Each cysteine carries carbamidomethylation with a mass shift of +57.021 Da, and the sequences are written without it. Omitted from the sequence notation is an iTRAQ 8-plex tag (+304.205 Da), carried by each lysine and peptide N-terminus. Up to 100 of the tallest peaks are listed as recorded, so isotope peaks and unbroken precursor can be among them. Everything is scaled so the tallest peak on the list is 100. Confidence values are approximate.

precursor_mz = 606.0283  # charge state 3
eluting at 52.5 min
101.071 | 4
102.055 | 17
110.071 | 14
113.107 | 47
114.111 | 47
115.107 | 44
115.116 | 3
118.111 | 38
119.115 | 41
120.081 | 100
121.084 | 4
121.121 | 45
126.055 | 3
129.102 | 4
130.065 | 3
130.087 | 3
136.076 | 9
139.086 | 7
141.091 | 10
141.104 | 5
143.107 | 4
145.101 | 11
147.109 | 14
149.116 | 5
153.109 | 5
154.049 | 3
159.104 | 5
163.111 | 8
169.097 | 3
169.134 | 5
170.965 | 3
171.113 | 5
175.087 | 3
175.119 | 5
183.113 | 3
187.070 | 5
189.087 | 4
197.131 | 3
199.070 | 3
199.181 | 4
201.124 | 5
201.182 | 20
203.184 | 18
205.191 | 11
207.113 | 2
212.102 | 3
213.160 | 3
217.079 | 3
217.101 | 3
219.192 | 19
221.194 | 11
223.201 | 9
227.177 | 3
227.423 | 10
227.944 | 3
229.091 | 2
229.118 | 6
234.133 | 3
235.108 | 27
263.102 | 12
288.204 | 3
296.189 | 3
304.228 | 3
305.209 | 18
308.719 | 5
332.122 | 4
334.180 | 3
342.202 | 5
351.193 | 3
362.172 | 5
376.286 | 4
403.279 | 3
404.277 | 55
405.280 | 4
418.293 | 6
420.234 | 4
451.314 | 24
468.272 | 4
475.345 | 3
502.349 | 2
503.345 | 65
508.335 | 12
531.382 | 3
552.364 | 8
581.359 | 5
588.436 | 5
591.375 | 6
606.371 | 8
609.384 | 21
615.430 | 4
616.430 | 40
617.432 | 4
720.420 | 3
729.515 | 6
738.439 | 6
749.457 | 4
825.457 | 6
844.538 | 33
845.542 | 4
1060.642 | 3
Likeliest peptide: VVLLDFSEGTK
Match confidence: very high, 99%
Mods: only the fixed ones
Elemental formula: C69[13C]14H138N18[15N]2O24
Theoretical neutral mass: 1815.0603 Da
Precursor mass error: +1.5 ppm
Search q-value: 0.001
Residues the ladder does not order: S7-E8
Ions assigned: 102.055 Imm-E; 113.107 reporter; 114.111 reporter; 115.107 reporter; 115.116 reporter; 118.111 reporter; 119.115 reporter; 121.121 reporter; 296.189 y_3-H2O(2+); 305.209 intact tag; 342.202 internal-LLD; 376.286 a_1; 404.277 b_1; 405.280 b_1 isotope; 451.314 y_1; 475.345 a_2; 503.345 b_2; 552.364 y_2; 588.436 a_3; 591.375 y_3-H2O; 609.384 y_3; 616.430 b_3; 617.432 b_3 isotope; 720.420 y_4-H2O; 729.515 b_4; 825.457 y_5; 844.538 b_5; 845.542 b_5 isotope; 1060.642 b_7-H2O

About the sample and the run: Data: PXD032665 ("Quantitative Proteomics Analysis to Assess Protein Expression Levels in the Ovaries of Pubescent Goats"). The sample was taken from Capra hircus. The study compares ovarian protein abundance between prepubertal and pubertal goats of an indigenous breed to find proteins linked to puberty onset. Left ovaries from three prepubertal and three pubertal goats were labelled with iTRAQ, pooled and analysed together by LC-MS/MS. Sample details: strain: Anhui white goat; material: ovary; itraq mix: prepubertal and pubertal ovaries. The peptides come from proteins digested with trypsin. The mass spectrometer was Q Exactive HF.